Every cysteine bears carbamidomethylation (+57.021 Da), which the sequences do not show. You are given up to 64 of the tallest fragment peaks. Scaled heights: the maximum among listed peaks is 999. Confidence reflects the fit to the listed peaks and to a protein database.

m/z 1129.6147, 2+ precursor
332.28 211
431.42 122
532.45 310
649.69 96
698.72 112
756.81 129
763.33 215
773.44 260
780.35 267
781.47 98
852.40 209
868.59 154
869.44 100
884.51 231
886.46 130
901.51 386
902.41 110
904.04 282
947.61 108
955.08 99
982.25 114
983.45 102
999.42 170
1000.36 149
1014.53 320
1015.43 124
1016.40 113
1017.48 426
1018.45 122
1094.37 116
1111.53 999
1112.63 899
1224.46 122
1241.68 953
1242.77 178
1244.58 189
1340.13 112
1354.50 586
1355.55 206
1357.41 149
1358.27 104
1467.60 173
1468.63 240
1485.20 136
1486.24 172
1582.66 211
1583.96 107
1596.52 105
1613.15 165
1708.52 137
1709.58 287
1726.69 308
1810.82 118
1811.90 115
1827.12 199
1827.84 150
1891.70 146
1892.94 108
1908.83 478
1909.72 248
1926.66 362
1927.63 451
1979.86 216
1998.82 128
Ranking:
1. VFLDSNDLLLNLQQLTVANK 99%
Share of listed intensity explained: 52%
Protein match: Prohibitin (P0046D03.138, B9FWI0)
Position in protein: 267-286
Organism: Oryza sativa
What each peak is: 1111.53 y10-NH3, 1241.68 y11, 1354.50 y12, 1017.48 b9, 901.51 y8, 1014.53 y9, 532.45 y5, 1726.69 b15, 773.44 y7, 1468.63 b13-NH3, 884.51 y8-NH3, 763.33 a7, 332.28 y3 or a3, 1582.66 y14, 1355.55 y12 isotope, 1244.58 b11, 1242.77 y11 isotope, 1467.60 b13-H2O or y13, 999.42 b9-H2O, 1827.84 b16, 886.46 b8-H2O, 1015.43 y9 isotope, 1018.45 b9 isotope, 431.42 y4, 1810.82 b16-NH3, 1811.90 b16-NH3 isotope, 902.41 y8 isotope

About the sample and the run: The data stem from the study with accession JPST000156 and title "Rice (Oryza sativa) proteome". Origin (species): Oryza sativa. Recorded for this sample: material: undifferentiated cultured cells; extract: tryptic digest; fraction: IEF fraction 1. enzyme=trypsin. The measurements were made on LTQ Orbitrap. Fragments were measured at unit resolution, so match them within 0.5 m/z.